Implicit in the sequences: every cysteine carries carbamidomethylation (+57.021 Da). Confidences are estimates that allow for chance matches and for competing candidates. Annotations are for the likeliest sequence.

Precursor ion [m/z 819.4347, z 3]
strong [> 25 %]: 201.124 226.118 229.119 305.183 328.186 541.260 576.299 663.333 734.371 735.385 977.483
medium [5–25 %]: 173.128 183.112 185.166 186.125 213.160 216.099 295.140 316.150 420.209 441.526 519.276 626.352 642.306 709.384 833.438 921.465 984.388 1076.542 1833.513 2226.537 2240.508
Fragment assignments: 328.186 is b(3), 734.371 is y(8), 977.483 is y(11), 663.333 is y(7), 229.119 is b(2), 305.183 is y(3), 576.299 is y(6), 541.260 is internal-PQSLD, 226.118 is internal-PQ, 201.124 is a(2), 420.209 is y(4), 185.166 is internal-VL-CO, 316.150 is internal-SLD, 833.438 is y(9), 626.352 is b(7), 213.160 is internal-VL, 216.099 is internal-QS, 519.276 is y(5), 709.384 is y(15)++
Suggested sequence: IDVLGGATPQSLDIVGSVASGVDGTK
Reliability: 0.99
Formula: C105H178N28O39 | Calculated mass: 2455.2806 Da | Intensity explained: 81% | Cleavages seen: 12 of 25 | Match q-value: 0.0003 | From protein: Yeast cell wall synthesis Kre9/Knh1-like N-terminal domain-containing protein (SMACR_04629, A0A8S9A7C3) | Taxon: Sordaria macrospora | Observed mass: 2455.282 Da

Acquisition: Organism of origin: Sordaria macrospora. Experimental condition: material: mycelium, biotin affinity-enriched proteins; medium: Biomalt maize medium. The proteins underwent trypsin digestion. For these measurements the instrument was Q Exactive HF. Where isotope peaks gave a fragment's charge, it was converted to its singly charged m/z.